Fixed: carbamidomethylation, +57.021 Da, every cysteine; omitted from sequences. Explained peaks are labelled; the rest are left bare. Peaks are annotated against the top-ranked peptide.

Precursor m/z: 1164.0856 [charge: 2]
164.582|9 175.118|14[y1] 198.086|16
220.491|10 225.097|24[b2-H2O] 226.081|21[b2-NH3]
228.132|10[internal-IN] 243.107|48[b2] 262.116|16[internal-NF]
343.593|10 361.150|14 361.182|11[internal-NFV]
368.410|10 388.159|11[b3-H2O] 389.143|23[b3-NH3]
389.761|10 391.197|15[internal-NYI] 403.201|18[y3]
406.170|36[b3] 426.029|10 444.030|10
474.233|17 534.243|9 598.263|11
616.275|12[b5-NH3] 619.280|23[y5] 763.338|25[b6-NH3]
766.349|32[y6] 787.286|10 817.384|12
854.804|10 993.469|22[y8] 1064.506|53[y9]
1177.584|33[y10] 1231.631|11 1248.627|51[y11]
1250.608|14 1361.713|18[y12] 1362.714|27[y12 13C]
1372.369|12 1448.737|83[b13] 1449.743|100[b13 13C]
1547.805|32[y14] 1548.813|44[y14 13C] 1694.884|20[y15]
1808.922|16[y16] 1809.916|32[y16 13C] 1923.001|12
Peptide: QNYINFVSLAIANLFSENNR, confident
Mods: none | Formula: C104H159N29O32 | Calculated mass: 2326.1706 Da | Error: -6.0 ppm | Bonds covered: 15 of 19

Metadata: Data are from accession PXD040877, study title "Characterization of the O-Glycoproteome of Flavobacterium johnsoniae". Sampled organism(s): Flavobacterium johnsoniae UW101. Sample details: strain: UW101; material: soluble fraction; extract: SDS-PAGE gel bands, trypsin digest. The protein sample was treated with trypsin for digestion. Data acquired on Orbitrap Fusion Lumos.